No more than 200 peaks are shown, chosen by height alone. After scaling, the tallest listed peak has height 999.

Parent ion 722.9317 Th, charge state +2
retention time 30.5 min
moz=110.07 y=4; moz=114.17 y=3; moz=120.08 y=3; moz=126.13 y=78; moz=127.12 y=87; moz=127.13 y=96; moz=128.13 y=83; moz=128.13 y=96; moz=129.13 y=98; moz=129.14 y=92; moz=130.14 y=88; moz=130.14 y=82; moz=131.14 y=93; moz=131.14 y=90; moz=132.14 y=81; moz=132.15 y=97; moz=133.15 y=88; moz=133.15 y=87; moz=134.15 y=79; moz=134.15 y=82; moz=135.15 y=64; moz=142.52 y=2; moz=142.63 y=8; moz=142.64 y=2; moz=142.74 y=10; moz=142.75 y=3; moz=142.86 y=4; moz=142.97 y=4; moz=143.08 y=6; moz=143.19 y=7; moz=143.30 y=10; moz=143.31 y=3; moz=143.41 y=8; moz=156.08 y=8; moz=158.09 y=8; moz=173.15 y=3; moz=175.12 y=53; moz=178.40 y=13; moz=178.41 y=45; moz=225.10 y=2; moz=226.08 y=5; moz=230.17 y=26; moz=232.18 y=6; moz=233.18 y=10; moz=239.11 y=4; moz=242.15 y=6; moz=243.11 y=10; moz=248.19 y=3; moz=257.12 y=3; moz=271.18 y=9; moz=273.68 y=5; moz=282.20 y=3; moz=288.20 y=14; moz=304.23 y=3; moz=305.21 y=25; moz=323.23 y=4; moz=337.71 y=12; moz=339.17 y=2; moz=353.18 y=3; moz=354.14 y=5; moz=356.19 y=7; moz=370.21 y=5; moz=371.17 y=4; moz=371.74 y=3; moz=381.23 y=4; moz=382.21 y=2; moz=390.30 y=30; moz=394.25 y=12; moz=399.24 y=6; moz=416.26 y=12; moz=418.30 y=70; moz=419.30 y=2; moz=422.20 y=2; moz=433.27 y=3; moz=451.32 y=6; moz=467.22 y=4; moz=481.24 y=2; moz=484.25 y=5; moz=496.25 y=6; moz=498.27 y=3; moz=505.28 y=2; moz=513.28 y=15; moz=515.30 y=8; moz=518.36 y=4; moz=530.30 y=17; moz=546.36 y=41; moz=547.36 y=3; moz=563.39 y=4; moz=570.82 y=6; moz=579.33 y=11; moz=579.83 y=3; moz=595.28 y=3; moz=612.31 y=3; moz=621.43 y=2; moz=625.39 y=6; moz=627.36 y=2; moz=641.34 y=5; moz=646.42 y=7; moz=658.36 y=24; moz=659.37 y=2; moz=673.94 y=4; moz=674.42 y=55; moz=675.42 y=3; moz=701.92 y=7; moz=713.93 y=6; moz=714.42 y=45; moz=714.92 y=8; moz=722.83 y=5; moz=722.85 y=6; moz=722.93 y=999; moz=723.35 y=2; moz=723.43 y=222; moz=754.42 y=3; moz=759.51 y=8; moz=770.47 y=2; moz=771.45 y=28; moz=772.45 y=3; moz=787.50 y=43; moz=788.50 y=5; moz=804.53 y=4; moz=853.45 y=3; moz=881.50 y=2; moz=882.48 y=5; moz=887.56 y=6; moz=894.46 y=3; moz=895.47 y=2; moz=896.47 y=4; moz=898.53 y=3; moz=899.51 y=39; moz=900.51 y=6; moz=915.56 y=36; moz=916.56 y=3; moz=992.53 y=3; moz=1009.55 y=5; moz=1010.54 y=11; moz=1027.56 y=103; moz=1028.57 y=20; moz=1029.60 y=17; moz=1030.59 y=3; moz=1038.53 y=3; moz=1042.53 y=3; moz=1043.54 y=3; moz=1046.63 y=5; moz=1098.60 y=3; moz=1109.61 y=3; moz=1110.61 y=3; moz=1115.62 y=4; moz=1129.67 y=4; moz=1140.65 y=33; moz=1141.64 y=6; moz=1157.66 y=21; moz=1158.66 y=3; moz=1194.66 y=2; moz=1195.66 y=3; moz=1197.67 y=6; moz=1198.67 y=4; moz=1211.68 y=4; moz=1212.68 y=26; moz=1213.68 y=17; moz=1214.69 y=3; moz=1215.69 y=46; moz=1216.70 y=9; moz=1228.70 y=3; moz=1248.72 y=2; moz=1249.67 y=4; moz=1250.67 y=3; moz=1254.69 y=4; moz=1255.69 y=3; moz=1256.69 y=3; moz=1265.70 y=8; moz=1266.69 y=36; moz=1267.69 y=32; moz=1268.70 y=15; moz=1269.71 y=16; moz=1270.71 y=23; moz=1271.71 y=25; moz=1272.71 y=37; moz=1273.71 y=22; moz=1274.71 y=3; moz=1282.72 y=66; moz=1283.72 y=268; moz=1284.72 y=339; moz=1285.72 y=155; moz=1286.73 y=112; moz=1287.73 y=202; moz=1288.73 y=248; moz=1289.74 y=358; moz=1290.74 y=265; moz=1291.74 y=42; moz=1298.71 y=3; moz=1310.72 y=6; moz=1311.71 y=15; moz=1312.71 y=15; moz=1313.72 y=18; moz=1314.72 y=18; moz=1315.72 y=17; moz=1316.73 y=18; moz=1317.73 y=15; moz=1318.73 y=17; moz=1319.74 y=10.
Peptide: (tmtpro)-LQQLQNQIR (secure)
Molecular formula: C56[13C]7H110N18[15N]2O18; Precursor error: +0.4 ppm; Matched intensity: 54%; Source protein: Palladin (PALLD, Q8WX93); Location: 660-668; Neutral mass: 1443.849 Da
Fragment matches: 126.13 [reporter ion] | 127.12 [reporter ion] | 127.13 [reporter ion] | 128.13 [reporter ion] | 128.13 [reporter ion] | 129.13 [reporter ion] | 129.14 [reporter ion] | 130.14 [reporter ion] | 130.14 [reporter ion] | 131.14 [reporter ion] | 131.14 [reporter ion] | 132.14 [reporter ion] | 132.15 [reporter ion] | 133.15 [reporter ion] | 133.15 [reporter ion] | 134.15 [reporter ion] | 134.15 [reporter ion] | 135.15 [reporter ion] | 158.09 [y1-17] | 175.12 [y1] | 271.18 [y2-17] | 288.20 [y2] | 305.21 [intact tag] | 356.19 [int LQN] | 370.21 [int QQL] | 371.17 [int QNQ] | 390.30 [a1] | 399.24 [y3-17] | 416.26 [y3] | 418.30 [b1] | 419.30 [b1 iso1] | 484.25 [int QLQN] | 498.27 [int QQLQ] | 513.28 [y4-17] | 518.36 [a2] | 530.30 [y4] | 546.36 [b2] | 547.36 [b2 iso1] | 641.34 [y5-17] | 646.42 [a3] | 658.36 [y5] | 659.37 [y5 iso1] | 674.42 [b3] | 675.42 [b3 iso1] | 713.93 [p-18(2+)] | 714.42 [p-17(2+)] | 714.92 [p-17(2+) iso1] | 722.93 [p(2+)] | 723.43 [p(2+) iso1] | 754.42 [y6-17] | 759.51 [a4] | 770.47 [b4-17] | 771.45 [y6] | 772.45 [y6 iso1] | 787.50 [b4] | 788.50 [b4 iso1] | 882.48 [y7-17] | 887.56 [a5] | 898.53 [b5-17] | 899.51 [y7] | 900.51 [y7 iso1] | 915.56 [b5] | 916.56 [b5 iso1] | 1010.54 [y8-17] | 1027.56 [y8] | 1028.57 [y8 iso1] | 1029.60 [b6] | 1129.67 [a7] | 1157.66 [b7] | 1158.66 [b7 iso1]

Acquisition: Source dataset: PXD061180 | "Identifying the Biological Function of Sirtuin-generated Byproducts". Taxonomy: Homo sapiens. Sample details: strain: HCT116; material: cell lysate; extract: soluble fraction after 48-58 °C heat gradient; multiplexed treatments: water control, O-acetyl-ADP-ribose, ADP-ribose, nicotinamide, NAD, AMP (1 mM each). The sample was digested using trypsin. Recorded with HCD fragmentation (instrument: Orbitrap Fusion Lumos).